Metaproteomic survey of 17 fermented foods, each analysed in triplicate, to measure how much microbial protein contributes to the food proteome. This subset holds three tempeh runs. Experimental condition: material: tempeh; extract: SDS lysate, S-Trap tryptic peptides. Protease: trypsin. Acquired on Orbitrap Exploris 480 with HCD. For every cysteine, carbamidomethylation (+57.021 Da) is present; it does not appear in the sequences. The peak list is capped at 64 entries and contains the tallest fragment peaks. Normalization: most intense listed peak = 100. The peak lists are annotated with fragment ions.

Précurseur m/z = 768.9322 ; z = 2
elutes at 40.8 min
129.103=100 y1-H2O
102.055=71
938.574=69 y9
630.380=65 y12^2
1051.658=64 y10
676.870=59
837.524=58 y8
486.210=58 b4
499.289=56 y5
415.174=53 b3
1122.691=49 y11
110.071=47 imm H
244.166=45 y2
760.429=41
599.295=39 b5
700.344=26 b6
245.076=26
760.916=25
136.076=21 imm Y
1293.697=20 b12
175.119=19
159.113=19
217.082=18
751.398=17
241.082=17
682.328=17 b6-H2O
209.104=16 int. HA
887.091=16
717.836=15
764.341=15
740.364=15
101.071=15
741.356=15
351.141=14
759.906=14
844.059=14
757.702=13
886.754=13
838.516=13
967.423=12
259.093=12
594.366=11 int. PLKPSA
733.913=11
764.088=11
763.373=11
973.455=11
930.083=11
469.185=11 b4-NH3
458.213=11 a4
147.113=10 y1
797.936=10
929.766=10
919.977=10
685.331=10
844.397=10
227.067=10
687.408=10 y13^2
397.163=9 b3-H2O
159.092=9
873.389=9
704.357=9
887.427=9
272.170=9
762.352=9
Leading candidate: YNHAITPLKPSAPK
Conf.: 99%
Molecular formula: C71H113N19O19
Calculated monoisotopic mass: 1535.8460 Da
Precursor mass error: +2.5 ppm
Matched intensity: 56%
Backbone bonds with an ion: 9 of 13
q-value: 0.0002
Precursor neutral mass: 1535.850 Da
Residues whose order the peaks leave open: P7-K9, P10-A12